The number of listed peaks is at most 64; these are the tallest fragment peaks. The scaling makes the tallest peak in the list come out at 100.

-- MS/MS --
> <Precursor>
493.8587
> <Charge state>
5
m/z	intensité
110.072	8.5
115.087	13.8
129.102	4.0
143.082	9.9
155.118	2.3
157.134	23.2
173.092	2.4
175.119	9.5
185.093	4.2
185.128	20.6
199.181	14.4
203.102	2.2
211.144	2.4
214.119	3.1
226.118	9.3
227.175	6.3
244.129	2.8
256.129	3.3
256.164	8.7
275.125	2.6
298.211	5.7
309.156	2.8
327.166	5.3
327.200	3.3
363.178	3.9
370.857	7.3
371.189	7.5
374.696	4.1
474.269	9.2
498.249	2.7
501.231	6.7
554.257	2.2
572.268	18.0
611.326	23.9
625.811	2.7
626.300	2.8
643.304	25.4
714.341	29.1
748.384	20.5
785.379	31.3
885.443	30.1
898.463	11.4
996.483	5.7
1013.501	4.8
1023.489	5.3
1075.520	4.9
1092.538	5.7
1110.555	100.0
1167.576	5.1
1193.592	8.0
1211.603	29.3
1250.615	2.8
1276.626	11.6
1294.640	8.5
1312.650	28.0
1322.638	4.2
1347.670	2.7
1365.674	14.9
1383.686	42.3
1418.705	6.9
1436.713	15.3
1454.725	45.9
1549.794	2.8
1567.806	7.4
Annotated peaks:
- y9, 1110.555
- y13, 1454.725
- y12, 1383.686
- b8, 785.379
- y7, 885.443
- y10, 1211.603
- b7, 714.341
- y11, 1312.650
- b6, 643.304
- y5, 611.326
- int(AL-CO), 157.134
- int(AL), 185.128
- y6, 748.384
- b5, 572.268
- y13-H2O, 1436.713
- y12-H2O, 1365.674
- int(LL-CO), 199.181
- int(AA-CO), 115.087
- b9, 898.463
- int(AA), 143.082
- y1, 175.119
- int(PQ), 226.118
- y4, 474.269
- int(AAL), 256.164
- y11-H2O, 1294.640
- H immonium, 110.072
- y10-H2O, 1193.592
- y9³⁺ isotope, 371.189
- y14, 1567.806
- y9³⁺, 370.857
- b4, 501.231
- int(LL), 227.175
- y9-H2O, 1092.538
- y8-NH3, 996.483
- int(ALL), 298.211
- int(TPQ), 327.166
- y8, 1013.501
- int(TT-H2O), 185.093
- y6²⁺, 374.696
- int(PQH), 363.178
- int(AAAL), 327.200
- int(AAA), 214.119
- int(AAT), 244.129
- y14-H2O, 1549.794
- int(TPQ-H2O), 309.156
- y8-H2O²⁺, 498.249
- int(HH), 275.125
- int(AT), 173.092
- int(TT), 203.102
- b5-H2O, 554.257
Assignment: KQDEAAAALLAATTPQHHHVAER
ID confidence: 98%
Formula: C105H169N35O34; Monoisotopic mass: 2464.2571 Da; Explained intensity: 92%; Backbone bonds with an ion: 17 of 22; Precursor neutral mass: 2464.257 Da

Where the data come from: Species listed for the study: Spodoptera frugiperda and Trichoplusia ni. Sample conditions: strain: Sf21; material: cells; extract: tryptic peptides, high pH reversed-phase prefractionated; method: MaxQuant Andromeda peak list, HCD FTMS. Digestion protease: trypsin. Processing: isotope clusters collapsed and converted to charge 1; other peaks left as measured.